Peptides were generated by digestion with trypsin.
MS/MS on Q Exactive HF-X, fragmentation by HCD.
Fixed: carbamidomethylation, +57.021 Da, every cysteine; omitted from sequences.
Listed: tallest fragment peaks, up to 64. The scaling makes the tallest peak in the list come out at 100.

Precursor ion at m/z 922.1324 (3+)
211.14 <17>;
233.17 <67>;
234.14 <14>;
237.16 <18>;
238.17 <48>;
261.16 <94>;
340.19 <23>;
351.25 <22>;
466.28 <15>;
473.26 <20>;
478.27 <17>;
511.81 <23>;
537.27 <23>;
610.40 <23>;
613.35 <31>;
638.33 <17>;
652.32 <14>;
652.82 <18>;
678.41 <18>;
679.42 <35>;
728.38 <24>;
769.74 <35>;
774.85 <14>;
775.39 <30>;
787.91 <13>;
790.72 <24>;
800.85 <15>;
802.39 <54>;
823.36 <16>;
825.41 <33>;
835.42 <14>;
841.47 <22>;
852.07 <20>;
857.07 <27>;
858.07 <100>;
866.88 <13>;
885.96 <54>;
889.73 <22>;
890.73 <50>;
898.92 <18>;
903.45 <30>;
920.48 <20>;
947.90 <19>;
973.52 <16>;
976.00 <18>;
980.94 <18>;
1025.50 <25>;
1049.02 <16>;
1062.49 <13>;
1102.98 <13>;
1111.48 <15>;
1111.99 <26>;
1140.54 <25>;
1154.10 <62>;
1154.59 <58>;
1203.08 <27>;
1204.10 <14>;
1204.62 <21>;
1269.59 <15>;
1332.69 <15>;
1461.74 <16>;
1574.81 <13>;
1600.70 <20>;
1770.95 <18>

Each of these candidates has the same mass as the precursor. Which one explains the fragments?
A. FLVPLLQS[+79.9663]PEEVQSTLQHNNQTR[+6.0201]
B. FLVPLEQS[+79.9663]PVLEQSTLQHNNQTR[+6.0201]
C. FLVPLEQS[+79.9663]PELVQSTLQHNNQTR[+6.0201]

Candidate B. Matches among the b and y ions: 7 for A, 12 for B and 9 for C.

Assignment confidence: 99%
Matched peaks:
mz,ion
233.17,a2
261.16,b2
340.19,int(PLE)
638.33,y5
775.39,y6
787.91,y13++
802.39,y20+++
835.42,y21+++
885.96,y15++
903.45,y7
920.48,y16-H3PO4++
1049.02,y18-H3PO4++
1154.10,y20-H3PO4++
1203.08,y20++
1204.62,y10
1332.69,y11
1461.74,y12
1574.81,y13
1770.95,y15